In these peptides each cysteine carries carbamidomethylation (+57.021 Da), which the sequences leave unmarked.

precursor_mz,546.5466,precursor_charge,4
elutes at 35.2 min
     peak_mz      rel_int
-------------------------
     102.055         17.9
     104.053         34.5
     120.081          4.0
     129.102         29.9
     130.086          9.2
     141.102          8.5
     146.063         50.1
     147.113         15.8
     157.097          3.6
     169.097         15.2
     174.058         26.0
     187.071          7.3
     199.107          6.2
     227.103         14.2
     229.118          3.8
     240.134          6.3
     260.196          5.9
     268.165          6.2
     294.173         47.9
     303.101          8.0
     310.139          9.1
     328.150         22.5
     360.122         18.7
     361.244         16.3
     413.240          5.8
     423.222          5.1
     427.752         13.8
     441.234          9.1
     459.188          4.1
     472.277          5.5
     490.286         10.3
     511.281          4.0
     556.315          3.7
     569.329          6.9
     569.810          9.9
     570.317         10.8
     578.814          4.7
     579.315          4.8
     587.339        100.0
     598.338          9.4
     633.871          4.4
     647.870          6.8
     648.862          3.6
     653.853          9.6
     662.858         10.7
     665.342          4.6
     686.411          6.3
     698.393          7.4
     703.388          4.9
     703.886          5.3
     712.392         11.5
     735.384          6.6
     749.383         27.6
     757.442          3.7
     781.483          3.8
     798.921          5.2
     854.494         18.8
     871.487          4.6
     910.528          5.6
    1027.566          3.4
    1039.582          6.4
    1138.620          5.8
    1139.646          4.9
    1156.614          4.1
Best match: [+42.0106]-MEGVEEKKKEVPAVPETLK - 99%
Theoretical neutral mass: 2182.1555 Da
Error: +0.8 ppm
Explained intensity: 78%
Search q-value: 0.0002
Protein match: Large ribosomal subunit protein uL30 (RPL7, P18124)
Position in protein: 1-19
Taxon: Homo sapiens
Order not fixed by the main ion series: E5-V11
Peaks accounted for: {"y1": 147.113, "y2": 260.196, "y3": 361.244, "y4": 490.286, "y5": 587.339, "y5²⁺": 294.173, "y6": 686.411, "y7": 757.442, "y8": 854.494, "y8²⁺": 427.752, "b1": 174.058, "b2": 303.101, "b3": 360.122, "b4": 459.188, "b11²⁺": 665.342, "b13²⁺": 749.383, "b14²⁺": 798.921, "y1-H2O": 129.102, "y1-NH3": 130.086, "y4-H2O": 472.277, "y5-H2O": 569.329, "y5-NH3": 570.317, "a1": 146.063, "PA-CO internal": 141.102, "GV internal": 157.097, "PA internal": 169.097, "EG internal": 187.071, "PE-CO internal": 199.107, "PE internal": 227.103, "VE internal": 229.118, "VPA internal": 268.165, "PET-H2O internal": 310.139, "PET internal": 328.150, "PETL internal": 441.234, "imm(E)": 102.055, "imm(M)": 104.053}

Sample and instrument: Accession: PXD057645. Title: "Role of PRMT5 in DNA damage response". Sample organism: Homo sapiens. Conditions of this sample: treatment: untreated. Enzyme: trypsin. How were the spectra acquired? On Orbitrap Exploris 240, using HCD.